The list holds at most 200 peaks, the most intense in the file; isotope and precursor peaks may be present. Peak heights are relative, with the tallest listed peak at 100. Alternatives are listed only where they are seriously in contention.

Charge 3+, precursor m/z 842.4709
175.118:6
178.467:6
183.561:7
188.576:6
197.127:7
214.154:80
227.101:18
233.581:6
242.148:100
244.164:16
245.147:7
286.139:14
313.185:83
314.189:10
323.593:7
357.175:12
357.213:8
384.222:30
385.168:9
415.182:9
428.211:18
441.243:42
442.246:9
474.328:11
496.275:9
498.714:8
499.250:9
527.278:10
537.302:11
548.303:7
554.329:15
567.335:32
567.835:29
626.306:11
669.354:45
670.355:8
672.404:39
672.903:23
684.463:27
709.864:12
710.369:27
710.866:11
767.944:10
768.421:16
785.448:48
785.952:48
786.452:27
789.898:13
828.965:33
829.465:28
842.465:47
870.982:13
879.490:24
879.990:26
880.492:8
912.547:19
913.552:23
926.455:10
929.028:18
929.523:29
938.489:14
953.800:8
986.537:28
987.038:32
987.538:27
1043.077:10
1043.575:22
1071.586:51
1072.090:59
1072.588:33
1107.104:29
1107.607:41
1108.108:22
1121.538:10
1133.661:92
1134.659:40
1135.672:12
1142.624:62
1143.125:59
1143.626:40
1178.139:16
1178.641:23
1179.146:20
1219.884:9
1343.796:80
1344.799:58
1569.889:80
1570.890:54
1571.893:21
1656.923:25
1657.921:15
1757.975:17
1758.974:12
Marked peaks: 474.328 y4, 684.463 y6, 1133.661 y10, 567.335 y10 2+, 1343.796 y12, 672.404 y12 2+, 1569.889 y14, 785.448 y14 2+, 1656.923 y15, 828.965 y15 2+, 1757.975 y16, 879.490 y16 2+, 929.028 y17 2+, 986.537 y18 2+, 1043.077 y19 2+, 1071.586 y20 2+, 1107.104 y21 2+, 1142.624 y22 2+, 1178.139 y23 2+, 242.148 b2, 313.185 b3, 384.222 b4, 441.243 b5, 554.329 b6, 669.354 b7, 768.421 b8, 870.982 y16-NH3 2+, 938.489 b10-H2O, 214.154 a2, 842.465 parent 3+, 227.101 internal PE, 286.139 internal GLD, 357.175 internal AGLD, 415.182 internal TSPE, 314.189 b3 isotope, 442.246 b5 isotope, 567.835 y10 2+ isotope, 670.355 b7 isotope, 672.903 y12 2+ isotope, 785.952 y14 2+ isotope, 786.452 y14 2+ 2nd isotope, 829.465 y15 2+ isotope, 879.990 y16 2+ isotope, 880.492 y16 2+ 2nd isotope, 929.523 y17 2+ isotope, 987.038 y18 2+ isotope, 987.538 y18 2+ 2nd isotope, 1043.575 y19 2+ isotope, 1072.090 y20 2+ isotope, 1072.588 y20 2+ 2nd isotope, 1107.607 y21 2+ isotope, 1108.108 y21 2+ 2nd isotope, 1134.659 y10 isotope, 1135.672 y10 2nd isotope, 1143.125 y22 2+ isotope, 1143.626 y22 2+ 2nd isotope, 1178.641 y23 2+ isotope, 1179.146 y23 2+ 2nd isotope, 1344.799 y12 isotope, 1570.890 y14 isotope, 1571.893 y14 2nd isotope, 1657.921 y15 isotope, 1758.974 y16 isotope
Peptide call: [+57.0215]-IAAAGLDVTSPEPLPTNHPLLTLK [strong]
Mods: carbamidomethylation on the N-terminus
Formula: C114H189N29O35
Monoisotopic mass: 2524.3901 Da
Precursor mass error: +0.3 ppm
Cleavages seen: 14 of 23
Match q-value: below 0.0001
Source protein: Glyoxylate reductase/hydroxypyruvate reductase (GRHPR, Q9UBQ7)
Organism: Homo sapiens
Neutral mass: 2524.391 Da
Residues the ladder does not order: P11-E12, P13-L14, P15-H18, P19-L20, L21-K24

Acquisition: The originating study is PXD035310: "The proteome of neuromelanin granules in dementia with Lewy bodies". Origin (species): Homo sapiens. Exploratory study of the proteome of neuromelanin granules and the surrounding substantia nigra tissue, isolated by laser microdissection from post-mortem brains of dementia with Lewy bodies cases and healthy controls. Global label-free data-dependent proteomics was validated by targeted parallel reaction monitoring. The digesting enzyme was trypsin. Fragmentation: HCD; instrument: Orbitrap Fusion Lumos.